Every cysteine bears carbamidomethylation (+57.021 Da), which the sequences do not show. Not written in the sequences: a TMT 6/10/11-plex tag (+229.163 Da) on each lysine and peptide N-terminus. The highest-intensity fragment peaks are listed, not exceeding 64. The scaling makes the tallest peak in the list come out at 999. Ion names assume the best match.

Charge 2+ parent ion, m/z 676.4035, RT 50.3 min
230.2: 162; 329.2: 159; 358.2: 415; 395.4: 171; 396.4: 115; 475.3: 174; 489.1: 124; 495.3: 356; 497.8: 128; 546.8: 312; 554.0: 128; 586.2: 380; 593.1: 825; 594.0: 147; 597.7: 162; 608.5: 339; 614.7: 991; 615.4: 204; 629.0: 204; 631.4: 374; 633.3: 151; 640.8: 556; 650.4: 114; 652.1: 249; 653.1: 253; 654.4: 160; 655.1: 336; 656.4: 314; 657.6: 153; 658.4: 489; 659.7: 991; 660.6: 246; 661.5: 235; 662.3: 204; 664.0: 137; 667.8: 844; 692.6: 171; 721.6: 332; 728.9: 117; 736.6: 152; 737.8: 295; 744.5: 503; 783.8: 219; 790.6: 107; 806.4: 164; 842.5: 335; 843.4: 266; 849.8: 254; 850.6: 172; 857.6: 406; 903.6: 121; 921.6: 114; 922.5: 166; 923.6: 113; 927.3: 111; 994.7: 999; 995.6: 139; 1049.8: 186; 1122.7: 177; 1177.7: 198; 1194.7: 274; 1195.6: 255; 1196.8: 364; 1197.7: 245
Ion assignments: 631.4 (y5), 744.5 (y6 +L), 857.6 (y7 +L), 994.7 (y8 +H), 497.8 (y8²⁺), 358.2 (b1 +Q), 495.3 (b2 +H), 608.5 (b3 +L), 721.6 (b4 +L), 921.6 (b6 +SL), 1049.8 (b7 +Q), 1177.7 (b8 +Q), 790.6 (b5-H2O), 903.6 (b6-H2O), 667.8 (p-H2O²⁺), 995.6 (y8 M+1)
ID: QHLLSLQQR (prob. 99%)
Chemical formula: C56[13C]4H103N18[15N]O16; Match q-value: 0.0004; Neutral mass: 1350.792 Da; Order not fixed by the main ion series: S5-L6

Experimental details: The specimen is from Homo sapiens. Proteins were digested with trypsin. Note that the data were acquired on Orbitrap Fusion Lumos with CID fragmentation. Fragment masses are of low resolution, good to about 0.5 m/z.